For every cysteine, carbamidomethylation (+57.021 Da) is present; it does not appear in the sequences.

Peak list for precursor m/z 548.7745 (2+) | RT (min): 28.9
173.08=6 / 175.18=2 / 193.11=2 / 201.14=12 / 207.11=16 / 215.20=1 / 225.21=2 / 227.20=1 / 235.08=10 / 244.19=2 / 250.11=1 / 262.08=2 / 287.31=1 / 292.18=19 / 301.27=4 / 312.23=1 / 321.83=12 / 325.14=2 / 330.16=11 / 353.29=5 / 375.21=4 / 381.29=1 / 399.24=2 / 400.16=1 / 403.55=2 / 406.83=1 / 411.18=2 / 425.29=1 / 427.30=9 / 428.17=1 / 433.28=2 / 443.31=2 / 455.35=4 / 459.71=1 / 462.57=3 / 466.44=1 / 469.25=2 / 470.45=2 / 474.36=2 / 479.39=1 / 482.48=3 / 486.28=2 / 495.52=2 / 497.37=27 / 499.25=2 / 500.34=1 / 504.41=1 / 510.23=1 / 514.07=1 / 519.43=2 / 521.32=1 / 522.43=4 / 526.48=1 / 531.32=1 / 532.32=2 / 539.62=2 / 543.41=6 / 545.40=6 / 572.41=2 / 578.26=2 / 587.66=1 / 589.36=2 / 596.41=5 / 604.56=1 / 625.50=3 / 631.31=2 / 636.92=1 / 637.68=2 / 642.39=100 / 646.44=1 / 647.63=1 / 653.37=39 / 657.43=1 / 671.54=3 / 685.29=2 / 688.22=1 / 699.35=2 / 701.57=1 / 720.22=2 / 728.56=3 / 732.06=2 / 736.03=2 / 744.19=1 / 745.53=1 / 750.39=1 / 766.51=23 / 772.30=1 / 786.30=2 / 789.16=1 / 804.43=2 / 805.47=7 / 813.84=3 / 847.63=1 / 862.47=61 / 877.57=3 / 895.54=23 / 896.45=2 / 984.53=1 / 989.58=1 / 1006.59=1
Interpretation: SFGYPAVAER
Certainty: 99%
Modified residues: none
Elemental formula: C50H73N13O15
Calculated monoisotopic mass: 1095.5349 Da
Cleavages seen: 6 of 9
Measured neutral mass: 1095.534 Da
Stretches of unproven order: S1-F2, A6-V7, A8-E9
Annotated peaks: y1 +R (175.18), y3 +AE (375.21), y5 +AV (545.40), y6 +P (642.39), y6++ (321.83), y7 +Y (805.47), y8 +G (862.47), b2 +SF (235.08), b3 +G (292.18), b4 +Y (455.35), a2 (207.11), a4 (427.30)

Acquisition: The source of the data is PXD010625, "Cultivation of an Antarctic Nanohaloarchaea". Recorded for this sample: run type: fraction series; organism: Candidatus Nanohaloarchaeum antarcticus with Halorubrum lacusprofundi (enrichment co-culture); material: cells (whole cell protein extract); extract: SDS-PAGE gel slice, in-gel trypsin digest; fraction: gel slice below 52 kDa. The proteins were cleaved with trypsin. Instrument for these spectra: Orbitrap Fusion Lumos. Fragments were measured at unit resolution, so match them within 0.5 m/z.